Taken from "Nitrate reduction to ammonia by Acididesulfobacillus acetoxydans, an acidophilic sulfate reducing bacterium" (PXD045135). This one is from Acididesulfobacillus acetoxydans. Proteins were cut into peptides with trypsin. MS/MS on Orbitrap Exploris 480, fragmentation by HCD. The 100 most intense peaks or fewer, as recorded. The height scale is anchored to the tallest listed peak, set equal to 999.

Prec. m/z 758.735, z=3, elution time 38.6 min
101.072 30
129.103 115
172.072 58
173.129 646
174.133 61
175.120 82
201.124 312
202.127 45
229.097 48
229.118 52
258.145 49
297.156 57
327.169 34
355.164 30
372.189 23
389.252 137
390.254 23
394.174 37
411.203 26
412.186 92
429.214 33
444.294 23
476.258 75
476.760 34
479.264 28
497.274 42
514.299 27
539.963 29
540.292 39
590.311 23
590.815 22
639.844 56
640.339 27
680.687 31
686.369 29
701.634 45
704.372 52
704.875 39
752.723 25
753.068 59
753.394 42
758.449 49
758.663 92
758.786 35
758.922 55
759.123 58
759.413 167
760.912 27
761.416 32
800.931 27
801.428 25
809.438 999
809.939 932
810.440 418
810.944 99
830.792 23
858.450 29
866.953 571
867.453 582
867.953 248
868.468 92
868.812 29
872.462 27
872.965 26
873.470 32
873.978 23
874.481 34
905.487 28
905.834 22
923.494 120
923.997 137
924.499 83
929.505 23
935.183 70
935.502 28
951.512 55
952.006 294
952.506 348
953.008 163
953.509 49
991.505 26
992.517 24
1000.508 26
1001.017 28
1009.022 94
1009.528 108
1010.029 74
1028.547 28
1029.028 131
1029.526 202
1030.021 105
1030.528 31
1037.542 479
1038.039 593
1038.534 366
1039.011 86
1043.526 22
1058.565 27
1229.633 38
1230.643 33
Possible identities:
1. SLGNGIDPIEVIDRYGADTLR - secure
PTMs: none; Molecular formula: C98H160N28O34; Backbone bonds with an ion: 13 of 20; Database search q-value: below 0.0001; Protein match: Valine--tRNA ligase (valS, A0A8S0XA20); Location: 537-557; Taxon: Acididesulfobacillus acetoxydans; Precursor neutral mass: 2273.183 Da; Order not fixed by the main ion series: S1-L2, I12-D13, R14-D18, T19-L20
Peak labels:
y1 175.120
y3 389.252
y8 951.512
y8 2+ 476.258
y10 2+ 590.311
y11 2+ 639.844
y12 2+ 704.372
y13 2+ 760.912
y14 2+ 809.438
y15 2+ 866.953
y16 2+ 923.494
y17 2+ 952.006
y18 2+ 1009.022
y19 2+ 1037.542
b2 201.124
b3 258.145
b4 372.189
b5 429.214
y14-NH3 2+ 800.931
y15-NH3 2+ 858.450
y18-NH3 2+ 1000.508
y19-H2O 2+ 1028.547
y19-NH3 2+ 1029.028
b4-NH3 355.164
b5-H2O 411.203
b5-NH3 412.186
a2 173.129
prec-H2O 3+ 752.723
prec-NH3 3+ 753.068
internal GN 172.072
internal GNG 229.097
internal ID 229.118
a2 isotope 174.133
b2 isotope 202.127
y3 isotope 390.254
y8 2+ isotope 476.760
y10 2+ isotope 590.815
y12 2+ isotope 704.875
y13 2+ isotope 761.416
y14-NH3 2+ isotope 801.428
y14 2+ isotope 809.939
y14 2+ 2nd isotope 810.440
y14 2+ 3rd isotope 810.944
y15 2+ isotope 867.453
y15 2+ 2nd isotope 867.953
y16 2+ isotope 923.997
y16 2+ 2nd isotope 924.499
y17 2+ isotope 952.506
y17 2+ 2nd isotope 953.008
y17 2+ 3rd isotope 953.509
y18-NH3 2+ isotope 1001.017
y18 2+ isotope 1009.528
y18 2+ 2nd isotope 1010.029
y19-NH3 2+ isotope 1029.526
y19-NH3 2+ 2nd isotope 1030.021
y19-NH3 2+ 3rd isotope 1030.528
y19 2+ isotope 1038.039
y19 2+ 2nd isotope 1038.534